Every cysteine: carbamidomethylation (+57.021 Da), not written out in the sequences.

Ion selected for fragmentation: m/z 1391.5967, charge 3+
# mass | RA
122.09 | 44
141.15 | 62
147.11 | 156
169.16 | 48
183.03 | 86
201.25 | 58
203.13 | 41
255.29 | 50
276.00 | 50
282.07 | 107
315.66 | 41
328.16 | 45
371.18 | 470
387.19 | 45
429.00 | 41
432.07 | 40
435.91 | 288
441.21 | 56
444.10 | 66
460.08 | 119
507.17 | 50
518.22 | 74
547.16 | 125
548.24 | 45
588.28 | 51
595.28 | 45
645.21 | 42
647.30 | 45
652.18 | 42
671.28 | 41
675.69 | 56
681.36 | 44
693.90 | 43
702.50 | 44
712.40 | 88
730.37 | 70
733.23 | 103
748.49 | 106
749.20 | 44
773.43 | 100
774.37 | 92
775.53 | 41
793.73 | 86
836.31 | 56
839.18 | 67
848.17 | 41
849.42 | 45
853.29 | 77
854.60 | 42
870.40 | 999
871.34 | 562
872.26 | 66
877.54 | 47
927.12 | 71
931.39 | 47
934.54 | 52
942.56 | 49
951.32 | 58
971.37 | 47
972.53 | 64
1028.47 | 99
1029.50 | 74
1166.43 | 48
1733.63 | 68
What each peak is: 870.40 = y8; 871.34 = y8+i; 371.18 = y3-H2O; 435.91 = y8²⁺; 547.16 = y5; 460.08 = y4; 733.23 = b6; 773.43 = y7; 1028.47 = y10; 853.29 = y8-NH3; 1029.50 = y10+i; 972.53 = y18²⁺; 441.21 = b4; 276.00 = y2; 971.37 = y9; 387.19 = y7²⁺; 548.24 = y5+i; 848.17 = b7
Rank 1: HTSDYEDTDTEGGAYTDQELDETLNDEVGTPPESAITR with an M+1 precursor (35%); or HTSDYEDTDTEGGAYTDQELDETLN(deam)DEVGTPPESAITR (30%); or HTSDYEDTDTEGGAYTDQ(deam)ELDETLNDEVGTPPESAITR (10%); or something unlisted (25%)

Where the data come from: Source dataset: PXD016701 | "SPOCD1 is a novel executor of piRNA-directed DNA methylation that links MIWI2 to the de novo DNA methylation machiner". Species of origin: Mus musculus. Sample details: material: foetal testis; time: embryonic day 16.5; genotype: Spocd1 HA-tagged (Spocd1HA/+); treatment: benzonase; extract: anti-HA immunoprecipitation. Digestion enzyme: trypsin. Instrument: Orbitrap Fusion Lumos; fragmentation: HCD. Low-resolution MS/MS; allow 0.5 m/z on fragment masses.